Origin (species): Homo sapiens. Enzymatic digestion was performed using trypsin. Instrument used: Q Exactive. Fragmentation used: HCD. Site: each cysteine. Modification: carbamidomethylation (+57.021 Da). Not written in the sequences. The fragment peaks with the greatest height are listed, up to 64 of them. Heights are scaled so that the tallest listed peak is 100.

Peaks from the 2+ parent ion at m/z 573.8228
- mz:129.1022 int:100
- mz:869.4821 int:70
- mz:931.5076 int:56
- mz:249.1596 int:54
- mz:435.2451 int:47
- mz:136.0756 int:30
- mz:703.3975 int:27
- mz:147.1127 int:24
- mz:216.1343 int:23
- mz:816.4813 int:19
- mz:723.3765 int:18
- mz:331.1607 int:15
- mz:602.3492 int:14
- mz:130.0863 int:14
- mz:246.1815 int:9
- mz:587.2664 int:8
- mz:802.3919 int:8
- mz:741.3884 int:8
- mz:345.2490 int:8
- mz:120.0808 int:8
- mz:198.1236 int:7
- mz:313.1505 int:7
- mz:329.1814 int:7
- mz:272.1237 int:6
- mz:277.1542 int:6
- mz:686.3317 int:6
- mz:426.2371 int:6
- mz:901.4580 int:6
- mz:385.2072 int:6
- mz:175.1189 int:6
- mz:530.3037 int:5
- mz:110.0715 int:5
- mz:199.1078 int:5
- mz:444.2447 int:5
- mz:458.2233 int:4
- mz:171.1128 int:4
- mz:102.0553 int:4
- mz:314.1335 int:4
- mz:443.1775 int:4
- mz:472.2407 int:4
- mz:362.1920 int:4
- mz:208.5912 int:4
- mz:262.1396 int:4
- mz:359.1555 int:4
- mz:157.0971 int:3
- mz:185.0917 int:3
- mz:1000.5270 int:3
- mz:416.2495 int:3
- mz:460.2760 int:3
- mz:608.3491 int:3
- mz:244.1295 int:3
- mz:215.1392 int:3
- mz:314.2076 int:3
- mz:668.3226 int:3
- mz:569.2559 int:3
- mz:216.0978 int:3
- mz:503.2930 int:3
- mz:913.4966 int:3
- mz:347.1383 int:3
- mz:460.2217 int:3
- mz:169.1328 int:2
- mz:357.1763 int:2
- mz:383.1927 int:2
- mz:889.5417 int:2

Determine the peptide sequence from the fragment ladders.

Neutral mass 1145.631 Da (precursor m/z 573.8228, 2+).

y ions in order from the C-terminus, measured from water plus a proton (19.018):
y1 147.1127: +128.0949 = K
y2 246.1815: +99.0688 = V
y3 345.2490: +99.0675 = V
y4 460.2760: +115.0270 = D
y6 602.3492: +142.0732 = possibly A + A
y7 703.3975: +101.0483 = T
y8 816.4813: +113.0838 = L/I
y9 931.5076: +115.0263 = D
Interval from the last y ion to the full peptide (MH+): 215.13 = possibly K + S (order not shown)

We read the b series from the N-terminus, starting from a proton (1.007):
b2 216.1343: +215.1270 = possibly K + S (order not shown)
b3 331.1607: +115.0264 = D
b4 444.2447: +113.0840 = L/I
b? 802.3919: +358.1472 = a stretch of undetermined residues
b? 901.4580: +99.0661 = V
b? 1000.5270: +99.0690 = V
MH+ - H2O - last b ion: 128.10 = K

That gives [215.1270]DLT[142.0732]DVVK; these steps do not settle the rest. Each L may be isoleucine.

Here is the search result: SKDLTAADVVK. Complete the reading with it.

Gap 215.1270 -> SK (215.127)
Gap 142.0732 -> AA (142.074)
Peptide mass: 1145.629 Da (calculated).

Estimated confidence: almost certain, 99%
Annotated peaks: 147.1127 y1 | 246.1815 y2 | 345.2490 y3 | 460.2760 y4 | 602.3492 y6 | 703.3975 y7 | 816.4813 y8 | 931.5076 y9 | 530.3037 y10 2+ | 216.1343 b2 | 331.1607 b3 | 444.2447 b4 | 802.3919 b8 | 901.4580 b9 | 1000.5270 b10 | 129.1022 y1-H2O | 130.0863 y1-NH3 | 913.4966 y9-H2O | 198.1236 b2-H2O | 199.1078 b2-NH3 | 313.1505 b3-H2O | 314.1335 b3-NH3 | 426.2371 b4-H2O | 416.2495 a4 | 244.1295 int(TAA) | 357.1763 int(AADV) | 359.1555 int(TAAD) | 385.2072 int(ADVV)